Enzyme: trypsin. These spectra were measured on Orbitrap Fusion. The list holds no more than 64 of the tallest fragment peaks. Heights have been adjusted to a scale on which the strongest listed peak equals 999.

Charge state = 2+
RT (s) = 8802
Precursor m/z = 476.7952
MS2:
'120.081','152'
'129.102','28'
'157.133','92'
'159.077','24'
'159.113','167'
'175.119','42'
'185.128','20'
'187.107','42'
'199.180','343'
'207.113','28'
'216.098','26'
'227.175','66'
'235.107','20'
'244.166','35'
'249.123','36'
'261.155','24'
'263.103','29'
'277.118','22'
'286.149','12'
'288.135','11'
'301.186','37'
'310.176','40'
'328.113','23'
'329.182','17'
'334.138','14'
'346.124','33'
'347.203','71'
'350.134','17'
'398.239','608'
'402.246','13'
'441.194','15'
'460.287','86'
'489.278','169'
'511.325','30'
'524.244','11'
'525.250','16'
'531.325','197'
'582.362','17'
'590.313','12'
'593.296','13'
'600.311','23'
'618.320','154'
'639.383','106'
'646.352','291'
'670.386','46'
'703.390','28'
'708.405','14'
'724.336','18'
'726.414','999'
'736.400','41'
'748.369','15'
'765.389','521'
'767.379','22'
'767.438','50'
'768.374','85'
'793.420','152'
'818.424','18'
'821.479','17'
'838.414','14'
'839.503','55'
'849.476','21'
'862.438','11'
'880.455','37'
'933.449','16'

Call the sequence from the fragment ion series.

Charge 2+ and m/z 476.7952 put the neutral mass of the precursor at 951.576 Da.

For the y series, read from the C-terminus and start from water plus a proton (19.018):
y2 244.166: +225.148 = possibly K + P
y3 301.186: +57.020 = G
y4 398.239: +97.053 = P
y5 511.325: +113.086 = L/I
y6 582.362: +71.037 = A
y7 639.383: +57.021 = G
y8 726.414: +87.031 = S
y9 839.503: +113.089 = L/I
Final y -> MH+: 113.08 = L/I

Reading, N- to C-terminus: LLSGALPG[225.148 Da] (unresolved stretches are given as masses). Mass does not tell L from I, so L stands for either.

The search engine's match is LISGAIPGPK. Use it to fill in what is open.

The gap of 225.148 is PK, calculated 225.148.
The whole peptide comes to 951.575 Da, against 951.576 measured.

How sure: 99%
Fragment annotation: y1-H2O (129.102), AI-CO internal (157.133), AI internal (185.128), a2 (199.180), SGA internal (216.098), b2 (227.175), y2 (244.166), y3 (301.186), ISGA internal (329.182), y4 (398.239), y5 (511.325), y6 (582.362), y7 (639.383), y8-H2O (708.405), y8 (726.414), y9-H2O (821.479), y9 (839.503)